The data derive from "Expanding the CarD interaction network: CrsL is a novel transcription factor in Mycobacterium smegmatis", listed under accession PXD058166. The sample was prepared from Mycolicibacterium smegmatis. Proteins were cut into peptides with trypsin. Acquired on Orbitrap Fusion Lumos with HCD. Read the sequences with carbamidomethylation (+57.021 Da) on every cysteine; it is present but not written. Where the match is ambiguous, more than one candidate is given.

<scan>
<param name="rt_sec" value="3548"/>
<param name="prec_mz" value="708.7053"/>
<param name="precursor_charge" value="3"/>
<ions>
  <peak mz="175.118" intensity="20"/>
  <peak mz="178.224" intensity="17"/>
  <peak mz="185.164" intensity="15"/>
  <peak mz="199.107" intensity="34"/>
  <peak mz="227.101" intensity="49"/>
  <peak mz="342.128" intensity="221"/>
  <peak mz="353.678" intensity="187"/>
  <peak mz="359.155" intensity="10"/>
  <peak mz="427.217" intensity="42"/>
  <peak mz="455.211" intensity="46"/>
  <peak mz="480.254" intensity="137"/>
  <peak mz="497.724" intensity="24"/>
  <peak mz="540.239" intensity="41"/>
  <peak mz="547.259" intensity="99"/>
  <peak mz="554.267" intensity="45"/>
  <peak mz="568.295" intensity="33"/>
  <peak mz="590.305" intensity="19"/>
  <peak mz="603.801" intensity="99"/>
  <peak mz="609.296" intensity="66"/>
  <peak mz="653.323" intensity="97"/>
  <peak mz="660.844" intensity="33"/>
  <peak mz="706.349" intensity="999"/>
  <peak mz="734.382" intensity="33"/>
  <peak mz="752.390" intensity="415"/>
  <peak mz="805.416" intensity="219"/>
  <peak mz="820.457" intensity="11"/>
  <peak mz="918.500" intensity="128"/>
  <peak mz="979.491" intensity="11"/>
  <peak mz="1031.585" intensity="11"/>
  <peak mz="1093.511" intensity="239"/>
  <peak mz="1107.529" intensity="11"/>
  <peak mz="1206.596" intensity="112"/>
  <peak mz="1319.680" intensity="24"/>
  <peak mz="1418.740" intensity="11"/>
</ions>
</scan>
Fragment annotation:
* 175.12 = y1
* 480.25 = y4
* 609.30 = y5
* 706.35 = y6
* 353.68 = y6 2+
* 805.42 = y7
* 918.50 = y8
* 1031.59 = y9
* 540.24 = b5
* 653.32 = b6
* 752.39 = b7
* 1093.51 = b10
* 547.26 = b10 2+
* 1206.60 = b11
* 603.80 = b11 2+
* 1319.68 = b12
* 1418.74 = b13
* 734.38 = b7-H2O
* 199.11 = PE-CO internal
* 227.10 = PE internal
* 342.13 = PED internal
* 455.21 = PEDI internal
* 568.30 = PEDIL internal
Assignment: SSIHDLVPEDILVPEGFTR
Certainty: secure, 99%
Mods: none; Theoretical neutral mass: 2123.0899 Da; Share of listed intensity explained: 93%; Cleavages seen: 10 of 18; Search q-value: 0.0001; Order not shown by the fragments: S1-D5, P8-D10, G16-T18